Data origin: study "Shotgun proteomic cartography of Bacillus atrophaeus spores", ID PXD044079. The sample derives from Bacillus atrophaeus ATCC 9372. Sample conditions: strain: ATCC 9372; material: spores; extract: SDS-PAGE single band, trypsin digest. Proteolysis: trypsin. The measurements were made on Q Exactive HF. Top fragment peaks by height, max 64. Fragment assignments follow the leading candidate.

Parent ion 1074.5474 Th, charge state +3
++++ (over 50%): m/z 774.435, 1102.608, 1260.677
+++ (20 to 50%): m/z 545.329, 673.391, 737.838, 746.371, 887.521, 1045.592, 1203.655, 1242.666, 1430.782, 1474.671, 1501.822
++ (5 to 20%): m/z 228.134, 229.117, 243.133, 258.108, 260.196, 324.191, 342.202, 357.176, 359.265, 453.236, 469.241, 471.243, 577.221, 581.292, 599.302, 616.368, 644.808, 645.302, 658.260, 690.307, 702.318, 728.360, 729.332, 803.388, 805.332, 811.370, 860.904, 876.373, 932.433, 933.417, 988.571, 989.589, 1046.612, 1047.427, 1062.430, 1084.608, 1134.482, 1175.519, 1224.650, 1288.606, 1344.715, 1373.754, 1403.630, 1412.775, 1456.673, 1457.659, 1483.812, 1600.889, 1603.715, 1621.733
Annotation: y14 (1260.68), y12 (1102.61), y8 (774.44), y11 (1045.59), y7 (673.39), y13 (1203.66), b13 (1474.67), y14-H2O (1242.67), y16 (1430.78), b6 (746.37), y9 (887.52), y5 (545.33), y17 (1501.82), b2 (243.13), b5 (599.30), b3 (342.20), y16-H2O (1412.78), y17-H2O (1483.81), y10 (988.57), b10 (1175.52), int VE (229.12), b8 (932.43), int VEQ (357.18), b14 (1621.73), b4 (471.24), b3-H2O (324.19), y2 (260.20), b6-H2O (728.36), y15 (1373.75), b11 (1288.61), y3 (359.27), int EQ (258.11), y6 (616.37), b12 (1403.63), int VAG (228.13), b5-H2O (581.29), y12-H2O (1084.61), b7 (803.39), b4-H2O (453.24), b14-H2O (1603.72), y18 (1600.89)
Peptide candidates:
1. EIVEQFGEDQLDAFVAGIGTGGTITGAGEVLK [almost certain]
Modified residues: none
Elemental formula: C142H225N35O50
Theoretical neutral mass: 3220.6140 Da
Bond coverage: 27 of 31
Residues the ladder does not order: E1-I2, D9-Q10, G28-E29, L31-K32